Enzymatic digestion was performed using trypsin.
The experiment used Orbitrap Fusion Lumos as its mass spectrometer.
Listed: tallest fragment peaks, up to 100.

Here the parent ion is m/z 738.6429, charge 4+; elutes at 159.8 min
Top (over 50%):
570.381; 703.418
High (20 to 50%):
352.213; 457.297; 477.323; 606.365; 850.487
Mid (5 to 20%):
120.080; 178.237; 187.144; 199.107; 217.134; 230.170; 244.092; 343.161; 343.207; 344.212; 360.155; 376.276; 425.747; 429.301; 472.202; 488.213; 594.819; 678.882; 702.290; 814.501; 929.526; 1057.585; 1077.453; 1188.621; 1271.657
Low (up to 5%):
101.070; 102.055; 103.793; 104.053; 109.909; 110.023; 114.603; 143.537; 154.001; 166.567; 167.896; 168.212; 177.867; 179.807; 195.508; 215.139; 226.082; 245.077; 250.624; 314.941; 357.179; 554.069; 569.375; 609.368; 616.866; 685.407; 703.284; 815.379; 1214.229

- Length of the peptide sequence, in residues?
  21 residues long.

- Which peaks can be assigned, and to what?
  y1 +K[TMT6plex] (376.276), y2 +T (477.323), y3 +E (606.365), y4 +P (703.418), y4²⁺ (352.213), y5 +F (850.487), y5²⁺ (425.747), b1 +[TMT6plex]-N (344.212), b2 +I (457.297), b3 +I (570.381), b5 +PF (814.501), b6 +D (929.526), b7 +Q (1057.585), b8 +M (1188.621), y4-H2O (685.407), y4-H2O²⁺ (343.207), b9-H2O (1271.657), a2 (429.301), int(TI-CO) (187.144), int(TI) (215.139), int(DQ) (244.092), int(ED) (245.077), int(DLN) (343.161), int(LNE) (357.179), int(PFD) (360.155), int(EDLN) (472.202), int(PFDQ) (488.213), immonium Q (101.070), immonium E (102.055), immonium M (104.053), immonium F (120.080), intact tag (230.170)

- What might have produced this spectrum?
  [TMT6plex]-NIIPFDQMTIEDLNEVFPETK[TMT6plex]
Estimated confidence: 99%

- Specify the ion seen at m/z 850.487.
  m/z 850.487 represents y5, namely the last 5 residues (FPETK), charge 1+.